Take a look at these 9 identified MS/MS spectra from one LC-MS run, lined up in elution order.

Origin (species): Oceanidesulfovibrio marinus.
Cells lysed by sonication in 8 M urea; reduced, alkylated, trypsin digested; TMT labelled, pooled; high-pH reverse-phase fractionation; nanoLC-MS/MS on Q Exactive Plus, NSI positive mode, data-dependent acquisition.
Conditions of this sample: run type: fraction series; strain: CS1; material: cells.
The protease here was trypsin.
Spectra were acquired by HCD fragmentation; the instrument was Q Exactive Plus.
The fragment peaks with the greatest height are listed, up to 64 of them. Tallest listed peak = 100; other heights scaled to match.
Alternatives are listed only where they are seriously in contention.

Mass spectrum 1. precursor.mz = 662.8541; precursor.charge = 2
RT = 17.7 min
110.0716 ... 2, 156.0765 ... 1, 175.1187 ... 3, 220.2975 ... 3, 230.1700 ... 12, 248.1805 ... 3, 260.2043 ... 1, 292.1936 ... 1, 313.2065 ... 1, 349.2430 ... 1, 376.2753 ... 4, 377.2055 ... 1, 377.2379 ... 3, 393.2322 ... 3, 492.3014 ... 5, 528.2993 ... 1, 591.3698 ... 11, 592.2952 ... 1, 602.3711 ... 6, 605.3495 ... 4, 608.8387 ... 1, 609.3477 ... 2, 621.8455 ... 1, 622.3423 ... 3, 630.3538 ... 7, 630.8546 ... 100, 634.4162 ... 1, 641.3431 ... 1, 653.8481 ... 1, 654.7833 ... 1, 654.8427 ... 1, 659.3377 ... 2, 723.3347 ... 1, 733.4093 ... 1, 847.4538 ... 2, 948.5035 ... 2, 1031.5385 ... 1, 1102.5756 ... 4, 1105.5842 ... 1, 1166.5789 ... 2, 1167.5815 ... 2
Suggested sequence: [TMT6plex]-M[Oxidation]TNMPEK[TMT6plex]
Confidence: fairly high
Peak assignments:
m/z 230.1700: whole tag
m/z 376.2753: y1
m/z 377.2055: b1
m/z 528.2993: b3-CH4SO
m/z 592.2952: b3
m/z 602.3711: y3
m/z 630.8546: parent-CH4SO²⁺
m/z 653.8481: parent-H2O²⁺
m/z 659.3377: b4-CH4SO
m/z 723.3347: b4
m/z 733.4093: y4
m/z 847.4538: y5
m/z 948.5035: y6

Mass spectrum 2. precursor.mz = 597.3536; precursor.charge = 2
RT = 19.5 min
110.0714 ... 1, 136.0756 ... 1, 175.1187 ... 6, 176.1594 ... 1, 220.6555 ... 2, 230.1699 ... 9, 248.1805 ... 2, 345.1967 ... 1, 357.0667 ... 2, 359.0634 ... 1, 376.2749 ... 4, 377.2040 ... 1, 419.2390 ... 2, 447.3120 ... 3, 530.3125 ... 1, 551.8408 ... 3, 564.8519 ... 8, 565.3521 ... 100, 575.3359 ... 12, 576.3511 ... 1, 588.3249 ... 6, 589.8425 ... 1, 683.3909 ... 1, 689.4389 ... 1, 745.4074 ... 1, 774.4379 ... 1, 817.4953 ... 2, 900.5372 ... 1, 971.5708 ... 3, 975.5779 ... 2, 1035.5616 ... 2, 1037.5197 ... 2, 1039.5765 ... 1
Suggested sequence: [TMT6plex]-M[Oxidation]GALEAK[TMT6plex]
Confidence: fairly high
Peak assignments:
m/z 230.1699: whole tag
m/z 376.2749: y1
m/z 377.2040: b1
m/z 447.3120: y2
m/z 565.3521: parent-CH4SO²⁺
m/z 576.3511: y3
m/z 683.3909: b5-CH4SO
m/z 689.4389: y4
m/z 817.4953: y6

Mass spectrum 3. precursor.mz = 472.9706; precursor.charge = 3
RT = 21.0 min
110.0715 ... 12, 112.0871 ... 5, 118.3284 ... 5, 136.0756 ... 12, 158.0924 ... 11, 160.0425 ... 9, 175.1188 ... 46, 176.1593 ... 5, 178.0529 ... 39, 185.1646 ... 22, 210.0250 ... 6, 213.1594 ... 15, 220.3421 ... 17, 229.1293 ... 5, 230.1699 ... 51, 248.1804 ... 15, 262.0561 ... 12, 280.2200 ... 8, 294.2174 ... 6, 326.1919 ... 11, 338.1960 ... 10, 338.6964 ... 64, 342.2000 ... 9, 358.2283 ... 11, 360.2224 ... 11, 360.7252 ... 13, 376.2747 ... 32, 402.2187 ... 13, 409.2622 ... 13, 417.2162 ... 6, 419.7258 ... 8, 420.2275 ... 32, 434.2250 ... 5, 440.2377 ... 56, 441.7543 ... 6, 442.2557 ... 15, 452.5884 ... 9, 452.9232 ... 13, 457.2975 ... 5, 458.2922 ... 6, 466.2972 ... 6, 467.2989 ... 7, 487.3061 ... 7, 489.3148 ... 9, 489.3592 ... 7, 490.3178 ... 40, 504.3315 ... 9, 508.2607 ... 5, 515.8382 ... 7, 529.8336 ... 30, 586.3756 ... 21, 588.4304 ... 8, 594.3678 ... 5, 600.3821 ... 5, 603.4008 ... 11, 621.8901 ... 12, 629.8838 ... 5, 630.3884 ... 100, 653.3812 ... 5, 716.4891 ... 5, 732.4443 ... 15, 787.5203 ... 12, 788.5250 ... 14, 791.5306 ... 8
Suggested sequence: [TMT6plex]-K[TMT6plex]TEQLLAR
Confidence: fairly high
Peak assignments:
m/z 112.0871: immonium R-NH3
m/z 158.0924: y1-NH3
m/z 175.1188: y1
m/z 229.1293: y2-NH3
m/z 230.1699: whole tag
m/z 294.2174: b1²⁺
m/z 409.2622: b3²⁺
m/z 529.8336: b5²⁺
m/z 586.3756: b6²⁺
m/z 600.3821: y5
m/z 621.8901: b7²⁺

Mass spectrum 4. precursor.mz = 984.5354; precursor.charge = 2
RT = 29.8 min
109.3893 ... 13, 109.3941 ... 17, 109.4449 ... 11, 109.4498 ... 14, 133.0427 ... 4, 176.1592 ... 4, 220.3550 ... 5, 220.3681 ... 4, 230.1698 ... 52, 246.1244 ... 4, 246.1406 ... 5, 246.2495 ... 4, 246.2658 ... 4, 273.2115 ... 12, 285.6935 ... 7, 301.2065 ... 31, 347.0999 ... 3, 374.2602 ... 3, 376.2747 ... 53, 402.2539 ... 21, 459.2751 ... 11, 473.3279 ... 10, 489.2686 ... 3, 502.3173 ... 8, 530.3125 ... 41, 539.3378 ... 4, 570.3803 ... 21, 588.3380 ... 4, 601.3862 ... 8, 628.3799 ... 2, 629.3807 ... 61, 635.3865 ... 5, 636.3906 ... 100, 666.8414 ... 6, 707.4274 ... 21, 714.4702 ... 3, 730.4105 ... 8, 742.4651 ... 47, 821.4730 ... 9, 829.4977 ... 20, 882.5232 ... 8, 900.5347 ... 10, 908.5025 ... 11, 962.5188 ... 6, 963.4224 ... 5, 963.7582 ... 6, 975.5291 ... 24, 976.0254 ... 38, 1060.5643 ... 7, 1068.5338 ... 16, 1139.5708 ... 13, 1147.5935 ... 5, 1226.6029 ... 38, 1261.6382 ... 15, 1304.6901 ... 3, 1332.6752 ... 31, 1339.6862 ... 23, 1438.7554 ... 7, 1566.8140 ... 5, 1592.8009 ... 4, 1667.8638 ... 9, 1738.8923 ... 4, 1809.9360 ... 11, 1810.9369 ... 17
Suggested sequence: [TMT6plex]-ATGAVISAC[Carbamidomethyl]SNAPYK[TMT6plex]
Confidence: high
Peak assignments:
m/z 133.0427: immonium C(cam)
m/z 230.1698: whole tag
m/z 273.2115: a1
m/z 301.2065: b1
m/z 374.2602: a2
m/z 376.2747: y1
m/z 402.2539: b2
m/z 459.2751: b3
m/z 502.3173: a4
m/z 530.3125: b4
m/z 539.3378: y2
m/z 601.3862: a5
m/z 629.3807: b5
m/z 636.3906: y3
m/z 707.4274: y4
m/z 714.4702: a6
m/z 742.4651: b6
m/z 821.4730: y5
m/z 829.4977: b7
m/z 882.5232: b8-H2O
m/z 900.5347: b8
m/z 908.5025: y6
m/z 975.5291: parent-H2O²⁺
m/z 976.0254: parent-NH3²⁺
m/z 1060.5643: b9
m/z 1068.5338: y7
m/z 1139.5708: y8
m/z 1147.5935: b10
m/z 1226.6029: y9
m/z 1261.6382: b11
m/z 1332.6752: b12
m/z 1339.6862: y10
m/z 1438.7554: y11
m/z 1566.8140: y13
m/z 1592.8009: b14
m/z 1667.8638: y14

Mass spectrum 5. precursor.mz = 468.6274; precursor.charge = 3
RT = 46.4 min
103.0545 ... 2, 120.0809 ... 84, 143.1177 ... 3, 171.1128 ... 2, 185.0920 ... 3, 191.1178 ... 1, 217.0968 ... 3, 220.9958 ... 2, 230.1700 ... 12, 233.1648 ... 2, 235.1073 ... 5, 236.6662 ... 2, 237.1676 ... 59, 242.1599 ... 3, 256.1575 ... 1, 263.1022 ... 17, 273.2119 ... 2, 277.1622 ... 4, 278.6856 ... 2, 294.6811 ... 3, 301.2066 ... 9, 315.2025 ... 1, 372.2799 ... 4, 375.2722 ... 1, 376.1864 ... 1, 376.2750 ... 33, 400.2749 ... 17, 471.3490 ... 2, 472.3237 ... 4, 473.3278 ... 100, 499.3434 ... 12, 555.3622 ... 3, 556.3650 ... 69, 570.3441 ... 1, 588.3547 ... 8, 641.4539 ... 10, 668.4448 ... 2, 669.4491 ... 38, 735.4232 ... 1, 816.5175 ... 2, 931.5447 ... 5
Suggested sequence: [TMT6plex]-AVVGLFDPK[TMT6plex]
Confidence: high
Peak assignments:
m/z 120.0809: immonium F
m/z 143.1177: int(GL-CO)
m/z 171.1128: int(GL)
m/z 230.1700: whole tag
m/z 235.1073: int(FD-CO)
m/z 237.1676: y2²⁺
m/z 263.1022: int(FD)
m/z 273.2119: a1
m/z 294.6811: y3²⁺
m/z 301.2066: b1
m/z 372.2799: a2
m/z 376.1864: int(LFD)
m/z 376.2750: y1
m/z 400.2749: b2
m/z 471.3490: a3
m/z 473.3278: y2
m/z 499.3434: b3
m/z 556.3650: b4
m/z 570.3441: y3-H2O
m/z 588.3547: y3
m/z 641.4539: a5
m/z 669.4491: b5
m/z 735.4232: y4
m/z 816.5175: b6
m/z 931.5447: b7

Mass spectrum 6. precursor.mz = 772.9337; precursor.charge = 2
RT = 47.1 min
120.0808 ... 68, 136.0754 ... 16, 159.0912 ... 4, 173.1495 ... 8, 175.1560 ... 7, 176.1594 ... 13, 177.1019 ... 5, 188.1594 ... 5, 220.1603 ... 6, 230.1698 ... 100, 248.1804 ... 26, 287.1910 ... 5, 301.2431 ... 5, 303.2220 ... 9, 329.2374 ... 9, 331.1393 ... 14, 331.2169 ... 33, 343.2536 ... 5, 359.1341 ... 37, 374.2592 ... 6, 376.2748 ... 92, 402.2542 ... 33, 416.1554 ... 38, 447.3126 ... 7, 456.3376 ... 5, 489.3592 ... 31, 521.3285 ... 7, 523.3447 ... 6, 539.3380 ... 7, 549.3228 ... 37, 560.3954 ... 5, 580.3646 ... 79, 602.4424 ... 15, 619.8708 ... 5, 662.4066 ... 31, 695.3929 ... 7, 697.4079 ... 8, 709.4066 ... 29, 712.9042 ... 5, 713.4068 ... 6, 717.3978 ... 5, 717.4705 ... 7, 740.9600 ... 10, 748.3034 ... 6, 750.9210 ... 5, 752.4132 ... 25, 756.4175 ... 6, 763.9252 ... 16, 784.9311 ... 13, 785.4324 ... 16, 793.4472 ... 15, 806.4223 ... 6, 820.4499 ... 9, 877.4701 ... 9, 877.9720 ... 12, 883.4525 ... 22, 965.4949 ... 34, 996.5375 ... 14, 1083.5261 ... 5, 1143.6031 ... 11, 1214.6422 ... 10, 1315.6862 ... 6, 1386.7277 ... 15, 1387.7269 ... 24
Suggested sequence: [TMT6plex]-TAFLMGDGFK[TMT6plex]
Confidence: high
Peak assignments:
m/z 120.0808: immonium F
m/z 230.1698: whole tag
m/z 303.2220: a1
m/z 331.2169: b1
m/z 374.2592: a2
m/z 376.2748: y1
m/z 402.2542: b2
m/z 521.3285: a3
m/z 523.3447: y2
m/z 549.3228: b3
m/z 580.3646: y3
m/z 662.4066: b4
m/z 695.3929: y4
m/z 752.4132: y5
m/z 763.9252: parent-H2O²⁺
m/z 793.4472: b5
m/z 883.4525: y6
m/z 965.4949: b7
m/z 996.5375: y7
m/z 1143.6031: y8
m/z 1214.6422: y9

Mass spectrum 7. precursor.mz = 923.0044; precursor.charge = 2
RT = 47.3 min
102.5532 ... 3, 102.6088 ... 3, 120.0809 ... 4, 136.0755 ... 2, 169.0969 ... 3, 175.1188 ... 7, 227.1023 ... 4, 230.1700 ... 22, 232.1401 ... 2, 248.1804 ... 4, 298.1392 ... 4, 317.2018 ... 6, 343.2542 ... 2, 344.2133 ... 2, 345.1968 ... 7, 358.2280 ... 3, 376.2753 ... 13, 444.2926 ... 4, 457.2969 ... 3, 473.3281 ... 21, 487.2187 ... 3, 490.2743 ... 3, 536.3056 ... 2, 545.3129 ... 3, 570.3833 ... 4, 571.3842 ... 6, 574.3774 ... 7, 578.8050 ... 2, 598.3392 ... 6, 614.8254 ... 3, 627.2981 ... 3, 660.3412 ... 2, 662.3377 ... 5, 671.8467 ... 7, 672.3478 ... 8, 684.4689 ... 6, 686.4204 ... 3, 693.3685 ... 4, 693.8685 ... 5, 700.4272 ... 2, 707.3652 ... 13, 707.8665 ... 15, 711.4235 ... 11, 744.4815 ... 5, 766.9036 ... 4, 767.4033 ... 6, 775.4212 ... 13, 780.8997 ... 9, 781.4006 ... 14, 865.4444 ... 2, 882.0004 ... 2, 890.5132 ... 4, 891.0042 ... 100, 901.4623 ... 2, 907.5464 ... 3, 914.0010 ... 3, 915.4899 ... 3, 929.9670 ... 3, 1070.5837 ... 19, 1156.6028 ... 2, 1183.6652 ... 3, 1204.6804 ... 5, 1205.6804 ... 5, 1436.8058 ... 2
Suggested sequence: [TMT6plex]-DM[Oxidation]GLIPGTEIEVIGR
Confidence: high
Peak assignments:
m/z 175.1188: y1
m/z 230.1700: whole tag
m/z 232.1401: y2
m/z 317.2018: a1
m/z 345.1968: b1
m/z 444.2926: y4
m/z 598.3392: b4-CH4SO
m/z 662.3377: b4
m/z 686.4204: y6
m/z 711.4235: b5-CH4SO
m/z 775.4212: b5
m/z 891.0042: parent-CH4SO²⁺
m/z 914.0010: parent-H2O²⁺
m/z 1070.5837: y10
m/z 1183.6652: y11
m/z 1436.8058: y14-CH4SO

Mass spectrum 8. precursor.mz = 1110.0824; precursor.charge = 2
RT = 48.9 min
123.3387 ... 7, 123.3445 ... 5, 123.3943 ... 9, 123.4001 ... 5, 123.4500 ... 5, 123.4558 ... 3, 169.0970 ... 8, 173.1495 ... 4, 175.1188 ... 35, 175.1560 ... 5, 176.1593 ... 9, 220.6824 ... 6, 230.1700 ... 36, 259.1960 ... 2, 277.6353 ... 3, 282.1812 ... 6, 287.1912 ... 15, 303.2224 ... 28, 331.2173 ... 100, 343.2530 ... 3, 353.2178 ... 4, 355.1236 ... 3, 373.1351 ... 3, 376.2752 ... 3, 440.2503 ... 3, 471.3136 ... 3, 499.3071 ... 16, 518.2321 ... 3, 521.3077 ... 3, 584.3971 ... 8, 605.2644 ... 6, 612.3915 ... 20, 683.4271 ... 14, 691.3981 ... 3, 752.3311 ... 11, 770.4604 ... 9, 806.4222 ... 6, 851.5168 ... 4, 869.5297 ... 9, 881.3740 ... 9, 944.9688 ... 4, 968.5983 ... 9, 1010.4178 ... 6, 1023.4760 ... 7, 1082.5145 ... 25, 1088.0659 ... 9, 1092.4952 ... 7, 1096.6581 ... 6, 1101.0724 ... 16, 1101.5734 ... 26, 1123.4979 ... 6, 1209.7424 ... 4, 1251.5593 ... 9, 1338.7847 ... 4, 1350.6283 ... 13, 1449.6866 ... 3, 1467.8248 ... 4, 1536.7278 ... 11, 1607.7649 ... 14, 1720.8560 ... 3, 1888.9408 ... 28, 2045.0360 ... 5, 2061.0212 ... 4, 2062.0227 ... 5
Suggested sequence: [TMT6plex]-TPAIASVVQLEEFSNNDR
Confidence: high
Peak assignments:
m/z 169.0970: int(PA)
m/z 175.1188: y1
m/z 230.1700: whole tag
m/z 282.1812: int(PAI)
m/z 303.2224: a1
m/z 331.2173: b1
m/z 353.2178: int(PAIA)
m/z 440.2503: int(PAIAS)
m/z 471.3136: a3
m/z 499.3071: b3
m/z 518.2321: y4
m/z 584.3971: a4
m/z 605.2644: y5
m/z 612.3915: b4
m/z 683.4271: b5
m/z 752.3311: y6
m/z 770.4604: b6
m/z 851.5168: b7-H2O
m/z 869.5297: b7
m/z 881.3740: y7
m/z 944.9688: y17²⁺
m/z 968.5983: b8
m/z 1010.4178: y8
m/z 1096.6581: b9
m/z 1101.0724: parent-H2O²⁺
m/z 1101.5734: parent-NH3²⁺
m/z 1123.4979: y9
m/z 1209.7424: b10
m/z 1251.5593: y10
m/z 1338.7847: b11
m/z 1350.6283: y11
m/z 1449.6866: y12
m/z 1467.8248: b12
m/z 1536.7278: y13
m/z 1607.7649: y14
m/z 1720.8560: y15
m/z 1888.9408: y17
m/z 2045.0360: b17

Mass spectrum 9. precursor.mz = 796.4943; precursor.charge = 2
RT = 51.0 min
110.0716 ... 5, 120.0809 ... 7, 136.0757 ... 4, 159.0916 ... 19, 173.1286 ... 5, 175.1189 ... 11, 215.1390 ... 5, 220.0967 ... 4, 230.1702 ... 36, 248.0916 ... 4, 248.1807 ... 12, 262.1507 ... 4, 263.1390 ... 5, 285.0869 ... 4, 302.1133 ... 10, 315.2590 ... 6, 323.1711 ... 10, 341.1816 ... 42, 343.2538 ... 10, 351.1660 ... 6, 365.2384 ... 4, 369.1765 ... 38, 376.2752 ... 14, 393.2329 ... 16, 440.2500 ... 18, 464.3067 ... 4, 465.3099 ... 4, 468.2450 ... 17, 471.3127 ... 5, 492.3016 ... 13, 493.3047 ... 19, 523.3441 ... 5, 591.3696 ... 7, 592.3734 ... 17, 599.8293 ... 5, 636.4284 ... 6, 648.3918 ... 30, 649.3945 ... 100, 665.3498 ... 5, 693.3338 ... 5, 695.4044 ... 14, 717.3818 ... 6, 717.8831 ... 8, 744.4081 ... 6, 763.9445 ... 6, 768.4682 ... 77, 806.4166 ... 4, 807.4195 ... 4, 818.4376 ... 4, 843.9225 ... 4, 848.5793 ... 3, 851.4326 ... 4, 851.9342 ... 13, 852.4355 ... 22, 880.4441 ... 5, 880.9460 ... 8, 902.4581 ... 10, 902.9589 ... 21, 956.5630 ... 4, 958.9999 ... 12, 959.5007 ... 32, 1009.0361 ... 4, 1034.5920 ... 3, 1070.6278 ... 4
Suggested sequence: [TMT6plex]-IQGTDLVLFK[TMT6plex]
Confidence: fairly high
Peak assignments:
m/z 120.0809: immonium F
m/z 230.1702: whole tag
m/z 315.2590: a1
m/z 343.2538: b1
m/z 376.2752: y1
m/z 471.3127: b2
m/z 523.3441: y2
m/z 636.4284: y3
m/z 744.4081: b5
m/z 848.5793: y5
m/z 956.5630: b7